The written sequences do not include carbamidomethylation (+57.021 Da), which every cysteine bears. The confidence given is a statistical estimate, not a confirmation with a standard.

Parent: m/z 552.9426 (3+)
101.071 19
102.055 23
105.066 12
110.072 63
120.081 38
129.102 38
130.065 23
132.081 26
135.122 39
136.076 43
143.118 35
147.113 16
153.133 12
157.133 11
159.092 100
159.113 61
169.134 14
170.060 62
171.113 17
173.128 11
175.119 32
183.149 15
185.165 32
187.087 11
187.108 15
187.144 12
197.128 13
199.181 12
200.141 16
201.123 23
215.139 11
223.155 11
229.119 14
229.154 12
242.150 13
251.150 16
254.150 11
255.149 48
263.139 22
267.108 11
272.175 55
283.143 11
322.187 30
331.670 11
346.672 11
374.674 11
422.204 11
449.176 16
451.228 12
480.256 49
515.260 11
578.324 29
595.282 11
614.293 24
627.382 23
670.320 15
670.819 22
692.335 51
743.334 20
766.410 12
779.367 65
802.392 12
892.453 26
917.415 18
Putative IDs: {"WLQAEHLSPDASFR": "99%"}
Theoretical neutral mass: 1655.8056 Da | Error: +0.2 ppm | Matched intensity: 41% | Bond coverage: 8 of 13 | Protein: Myomesin 2 (Myom2, Q14BI5) | Species: Mus musculus | Measured neutral mass: 1655.806 Da | Peptide ends: one end was not made by the enzyme | Order taken from the database: W1-E5, A11-S12
Labelled peaks:
  101.071 imm Q
  102.055 imm E
  110.072 imm H
  120.081 imm F
  159.092 imm W
  175.119 y1
  272.175 a2
  322.187 y2
  346.672 y6²⁺
  374.674 b6-NH3²⁺
  451.228 internal AEHL
  480.256 y4
  515.260 y9²⁺
  595.282 y5
  670.320 y12-H2O²⁺
  670.819 y12-NH3²⁺
  692.335 y6
  779.367 y7
  892.453 y8

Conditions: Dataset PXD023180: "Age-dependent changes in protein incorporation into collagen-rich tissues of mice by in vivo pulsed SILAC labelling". In terms of species, the sample is from Mus musculus. Male mice were fed a heavy-lysine SILAC diet for 3-week pulses at different ages (weaning to 7 weeks, with or without a 3-week light chase; 12–15 weeks; 42–45 weeks). The study measured new protein incorporation into cartilage, bone, skin and plasma to follow proteome turnover during skeletal growth and ageing. Recorded for this sample: treatment: pulsed SILAC heavy lysine diet. Peptides were produced with trypsin as the protease. The data were collected using HCD fragmentation.